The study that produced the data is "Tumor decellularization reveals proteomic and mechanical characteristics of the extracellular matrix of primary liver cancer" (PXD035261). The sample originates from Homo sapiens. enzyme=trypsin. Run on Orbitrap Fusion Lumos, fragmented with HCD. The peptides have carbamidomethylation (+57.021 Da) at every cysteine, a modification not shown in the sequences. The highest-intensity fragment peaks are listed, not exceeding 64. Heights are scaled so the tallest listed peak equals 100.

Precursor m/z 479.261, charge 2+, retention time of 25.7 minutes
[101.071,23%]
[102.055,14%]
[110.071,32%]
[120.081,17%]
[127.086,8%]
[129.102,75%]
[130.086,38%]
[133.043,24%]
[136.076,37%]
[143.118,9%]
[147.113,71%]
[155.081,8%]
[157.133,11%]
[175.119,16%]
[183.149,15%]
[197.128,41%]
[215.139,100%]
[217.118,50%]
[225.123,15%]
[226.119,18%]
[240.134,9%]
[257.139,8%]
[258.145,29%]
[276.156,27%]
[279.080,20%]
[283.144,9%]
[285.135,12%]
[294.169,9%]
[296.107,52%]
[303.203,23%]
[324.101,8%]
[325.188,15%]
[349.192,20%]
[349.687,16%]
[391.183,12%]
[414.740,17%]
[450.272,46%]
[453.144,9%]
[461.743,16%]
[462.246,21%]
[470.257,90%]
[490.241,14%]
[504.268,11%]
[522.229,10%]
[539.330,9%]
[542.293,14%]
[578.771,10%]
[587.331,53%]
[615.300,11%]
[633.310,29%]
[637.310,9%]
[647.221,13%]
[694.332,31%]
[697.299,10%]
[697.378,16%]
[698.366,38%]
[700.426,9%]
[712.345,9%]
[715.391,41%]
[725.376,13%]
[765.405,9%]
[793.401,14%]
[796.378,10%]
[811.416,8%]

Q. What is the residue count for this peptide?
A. It contains 8 residues.

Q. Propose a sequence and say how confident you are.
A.
- EIQHFGVK: very strong, 99%

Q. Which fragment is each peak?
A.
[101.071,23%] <immonium Q>
[102.055,14%] <a1>
[110.071,32%] <immonium H>
[120.081,17%] <immonium F>
[127.086,8%] <?>
[129.102,75%] <y1-H2O>
[130.086,38%] <y1-NH3>
[133.043,24%] <?>
[136.076,37%] <?>
[143.118,9%] <?>
[147.113,71%] <y1>
[155.081,8%] <?>
[157.133,11%] <?>
[175.119,16%] <?>
[183.149,15%] <?>
[197.128,41%] <?>
[215.139,100%] <a2>
[217.118,50%] <?>
[225.123,15%] <b2-H2O>
[226.119,18%] <?>
[240.134,9%] <?>
[257.139,8%] <internal HF-CO>
[258.145,29%] <?>
[276.156,27%] <?>
[279.080,20%] <?>
[283.144,9%] <?>
[285.135,12%] <internal HF>
[294.169,9%] <y5++>
[296.107,52%] <?>
[303.203,23%] <y3>
[324.101,8%] <?>
[325.188,15%] <?>
[349.192,20%] <?>
[349.687,16%] <y6-NH3++>
[391.183,12%] <?>
[414.740,17%] <y7++>
[450.272,46%] <y4>
[453.144,9%] <?>
[461.743,16%] <?>
[462.246,21%] <?>
[470.257,90%] <precursor-H2O++>
[490.241,14%] <b4-H2O>
[504.268,11%] <?>
[522.229,10%] <?>
[539.330,9%] <?>
[542.293,14%] <?>
[578.771,10%] <?>
[587.331,53%] <y5>
[615.300,11%] <?>
[633.310,29%] <?>
[637.310,9%] <b5-H2O>
[647.221,13%] <?>
[694.332,31%] <b6-H2O>
[697.299,10%] <?>
[697.378,16%] <?>
[698.366,38%] <y6-NH3>
[700.426,9%] <?>
[712.345,9%] <b6>
[715.391,41%] <y6>
[725.376,13%] <?>
[765.405,9%] <?>
[793.401,14%] <b7-H2O>
[796.378,10%] <?>
[811.416,8%] <b7>

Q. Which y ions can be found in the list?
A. y1, y3, y4, y5, y6 and y7.

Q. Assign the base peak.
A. The ion at m/z 215.139 is a2, corresponding to the first 2 residues (EI), charge 1+, minus CO.

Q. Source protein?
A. 17-beta-hydroxysteroid dehydrogenase type 6 (HSD17B6, O14756), residues 193 to 200.